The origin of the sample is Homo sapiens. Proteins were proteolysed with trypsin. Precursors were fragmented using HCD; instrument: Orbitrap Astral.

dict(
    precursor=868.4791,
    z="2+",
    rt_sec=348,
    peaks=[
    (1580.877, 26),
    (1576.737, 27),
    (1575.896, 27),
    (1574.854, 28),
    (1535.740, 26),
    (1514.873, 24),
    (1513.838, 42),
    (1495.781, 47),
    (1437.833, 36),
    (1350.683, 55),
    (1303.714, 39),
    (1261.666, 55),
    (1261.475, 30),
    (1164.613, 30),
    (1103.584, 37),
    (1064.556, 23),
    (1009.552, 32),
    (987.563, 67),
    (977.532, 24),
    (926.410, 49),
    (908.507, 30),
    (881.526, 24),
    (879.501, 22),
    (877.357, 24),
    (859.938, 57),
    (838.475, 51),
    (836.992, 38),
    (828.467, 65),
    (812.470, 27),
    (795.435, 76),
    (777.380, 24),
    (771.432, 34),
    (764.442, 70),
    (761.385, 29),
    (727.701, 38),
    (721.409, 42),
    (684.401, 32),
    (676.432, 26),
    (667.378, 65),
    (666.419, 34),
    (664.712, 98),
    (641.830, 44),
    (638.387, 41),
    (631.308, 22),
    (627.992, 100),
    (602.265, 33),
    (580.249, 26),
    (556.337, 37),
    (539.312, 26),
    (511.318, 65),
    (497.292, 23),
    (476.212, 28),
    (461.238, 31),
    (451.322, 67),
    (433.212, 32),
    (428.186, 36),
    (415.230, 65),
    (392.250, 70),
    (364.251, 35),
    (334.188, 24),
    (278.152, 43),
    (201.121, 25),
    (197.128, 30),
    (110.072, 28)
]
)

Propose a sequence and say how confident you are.
[TMTpro]-SFQQLTM[Oxidation]EK[TMTpro] [0.99]

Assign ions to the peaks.
364.251 is a1, 392.250 is b1, 451.322 is y1, 511.318 is a2, 539.312 is b2, 667.378 is b3, 795.435 is b4, 908.507 is b5, 1009.552 is b6

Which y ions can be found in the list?
y1.

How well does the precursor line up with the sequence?
The expected m/z is 868.4809, making the error -2.0 ppm.

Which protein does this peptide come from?
Transforming acidic coiled-coil-containing protein 1 (TACC1, O75410), residues 666 to 674.

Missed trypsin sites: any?
No missed sites.